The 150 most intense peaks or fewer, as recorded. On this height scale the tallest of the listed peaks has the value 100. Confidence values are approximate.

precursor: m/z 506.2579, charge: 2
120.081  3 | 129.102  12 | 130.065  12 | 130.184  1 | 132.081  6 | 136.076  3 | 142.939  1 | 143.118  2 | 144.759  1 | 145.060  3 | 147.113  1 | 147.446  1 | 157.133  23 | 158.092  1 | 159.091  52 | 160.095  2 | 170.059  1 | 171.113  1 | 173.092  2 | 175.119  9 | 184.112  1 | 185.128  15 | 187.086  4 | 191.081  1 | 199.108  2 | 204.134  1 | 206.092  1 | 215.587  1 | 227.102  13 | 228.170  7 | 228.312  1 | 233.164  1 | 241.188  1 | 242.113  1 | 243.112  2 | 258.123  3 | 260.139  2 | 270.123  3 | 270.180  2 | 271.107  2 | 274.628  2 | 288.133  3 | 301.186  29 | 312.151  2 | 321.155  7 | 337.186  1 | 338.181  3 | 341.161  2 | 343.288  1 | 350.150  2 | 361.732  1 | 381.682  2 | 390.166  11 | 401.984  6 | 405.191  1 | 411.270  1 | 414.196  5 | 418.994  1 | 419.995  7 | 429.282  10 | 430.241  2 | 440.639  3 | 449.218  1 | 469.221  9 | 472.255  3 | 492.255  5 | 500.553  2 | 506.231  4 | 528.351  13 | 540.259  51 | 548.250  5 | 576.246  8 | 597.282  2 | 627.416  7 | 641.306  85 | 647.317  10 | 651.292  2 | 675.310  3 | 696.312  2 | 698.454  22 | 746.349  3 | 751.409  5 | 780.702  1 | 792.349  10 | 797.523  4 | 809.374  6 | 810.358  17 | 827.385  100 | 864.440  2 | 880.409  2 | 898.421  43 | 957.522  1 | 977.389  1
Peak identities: 175.119 [y1], 338.181 [y2], 469.221 [y3], 540.259 [y4], 641.306 [y5], 321.155 [y5++], 827.385 [y6], 414.196 [y6++], 898.421 [y7], 185.128 [b2], 472.255 [b4], 158.092 [y1-NH3], 312.151 [y5-H2O++], 809.374 [y6-H2O], 810.358 [y6-NH3], 405.191 [y6-H2O++], 880.409 [y7-H2O], 157.133 [a2], 173.092 [int TA], 258.123 [int AW], 260.139 [int WT-CO], 270.123 [int WT-H2O], 288.133 [int WT], 136.076 [imm(Y)], 159.091 [imm(W)], 160.095 [imm(W) isotope]
Shortlist:
1. LAWTAMYR	very high
Modified residues: none
Chemical formula: C47H70N12O11S
Calculated monoisotopic mass: 1010.5008 Da
Error: +0.5 ppm
Share of listed intensity explained: 62%
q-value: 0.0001
Measured neutral mass: 1010.501 Da
Order not fixed by the main ion series: none

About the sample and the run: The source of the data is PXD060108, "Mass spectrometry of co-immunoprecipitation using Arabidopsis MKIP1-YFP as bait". The sample derives from Arabidopsis thaliana. Soluble leaf proteins immunoprecipitated with anti-YFP µMACS beads; TCA precipitation, microwave trypsin digestion, optional Phoenix cleanup; nanoAcquity C18 90-min gradient, Q Exactive DDA top12 HCD; MaxQuant. Experimental condition: strain: Col-0; extract: anti-YFP co-immunoprecipitate. Cleavage enzyme: trypsin. The measurements were made on Q Exactive. Processing: isotope clusters collapsed and converted to charge 1; other peaks left as measured.